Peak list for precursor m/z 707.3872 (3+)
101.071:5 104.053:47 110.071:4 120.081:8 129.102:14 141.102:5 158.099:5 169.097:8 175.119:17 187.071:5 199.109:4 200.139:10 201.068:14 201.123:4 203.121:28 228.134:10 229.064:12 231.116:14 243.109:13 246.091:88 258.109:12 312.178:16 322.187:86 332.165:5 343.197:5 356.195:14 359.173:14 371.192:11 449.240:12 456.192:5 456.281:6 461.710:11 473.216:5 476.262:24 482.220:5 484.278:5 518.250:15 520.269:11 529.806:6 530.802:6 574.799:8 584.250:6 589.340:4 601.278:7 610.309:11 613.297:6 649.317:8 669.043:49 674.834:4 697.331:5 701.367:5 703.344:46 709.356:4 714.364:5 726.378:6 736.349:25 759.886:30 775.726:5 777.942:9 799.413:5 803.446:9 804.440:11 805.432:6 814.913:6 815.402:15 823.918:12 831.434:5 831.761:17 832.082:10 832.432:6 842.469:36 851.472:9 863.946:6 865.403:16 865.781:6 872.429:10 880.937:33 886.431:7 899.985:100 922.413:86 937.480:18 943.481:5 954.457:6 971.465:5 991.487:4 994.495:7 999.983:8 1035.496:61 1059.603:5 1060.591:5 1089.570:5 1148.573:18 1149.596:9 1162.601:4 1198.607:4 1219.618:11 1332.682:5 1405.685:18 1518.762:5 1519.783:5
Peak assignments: 175.119 is y1+; 322.187 is y2+; 777.942 is y13++; 851.472 is y14++; 669.043 is y16+++; 332.165 is b5++; 842.469 is b14++; 899.985 is b15++; 101.071 is immonium Q; 120.081 is immonium F
Rank 1: DFRFPVQTVIRPNLDFR
Probability correct: 90%
Other candidates: none in contention
Modifications: none; Formula: C98H150N28O25; Calculated monoisotopic mass: 2119.1327 Da; Error: +3.3 ppm; Matched intensity: 22%; Bonds covered: 7 of 16; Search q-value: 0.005; Organism: Akkermansia muciniphila; Order taken from the database: F2-R3, V6-L14
Probable co-eluting peptide: MNINQLGEAILGESEAHHR/3 at m/z 707.02, with 246.091 is b2+; 312.178 is y2+; 359.173 is b3+; 473.216 is b4+; 601.278 is b5+; 649.317 is y5+; 714.364 is b6+; 736.349 is y6+; 922.413 is y8+; 971.465 is b9+; 1035.496 is y9+; 1148.573 is y10+; 1219.618 is y11+; 1405.685 is y13+; 1518.762 is y14+

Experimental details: Sample origin: Akkermansia muciniphila ATCC BAA-835. The sample: strain: MucT (ATCC BAA-835); material: cells; medium: basal medium; treatment: vehicle control; time: 21 h. The digest was prepared with trypsin. Instrument and fragmentation method: Orbitrap Exploris 480, HCD.